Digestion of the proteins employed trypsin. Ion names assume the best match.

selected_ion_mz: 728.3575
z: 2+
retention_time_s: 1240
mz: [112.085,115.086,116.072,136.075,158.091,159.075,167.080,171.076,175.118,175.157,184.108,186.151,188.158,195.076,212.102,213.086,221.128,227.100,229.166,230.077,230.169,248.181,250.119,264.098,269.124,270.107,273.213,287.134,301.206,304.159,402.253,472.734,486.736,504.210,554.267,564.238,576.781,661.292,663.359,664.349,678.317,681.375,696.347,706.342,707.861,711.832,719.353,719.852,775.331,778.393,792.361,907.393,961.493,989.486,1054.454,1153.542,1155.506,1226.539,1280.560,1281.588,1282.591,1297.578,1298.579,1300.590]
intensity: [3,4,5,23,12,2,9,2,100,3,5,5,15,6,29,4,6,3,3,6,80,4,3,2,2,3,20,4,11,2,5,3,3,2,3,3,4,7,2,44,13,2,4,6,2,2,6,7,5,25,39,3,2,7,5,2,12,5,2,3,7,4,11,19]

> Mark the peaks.
175.118 y1 +R; 304.159 y2 +E; 678.317 y5 +PNY; 792.361 y6 +N; 907.393 y7 +D; 1054.454 y8 +F; 1155.506 y9 +T; 301.206 b1 +[+229.1629]-A; 402.253 b2 +T; 664.349 b4 +FD; 778.393 b5 +N; 989.486 b7 +PN; 1281.588 b9 +YE; 158.091 y1-17; 287.134 y2-17; 564.238 y4-17; 661.292 y5-17; 775.331 y6-17; 273.213 a1; 961.493 a7; 719.353 precursor-18(2+); 184.108 internal NP-28; 212.102 internal NP; 230.077 internal DN; 504.210 internal PNYE; 112.085 Imm-R-17; 136.075 Imm-Y; 230.169 cleaved tag; 719.852 precursor-18(2+) isotope

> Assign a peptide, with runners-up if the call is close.
* [+229.1629]-ATFDNPNYER: 99%

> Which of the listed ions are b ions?
b1, b2, b4, b5, b7 and b9.

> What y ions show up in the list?
y1, y2, y5, y6, y7, y8 and y9.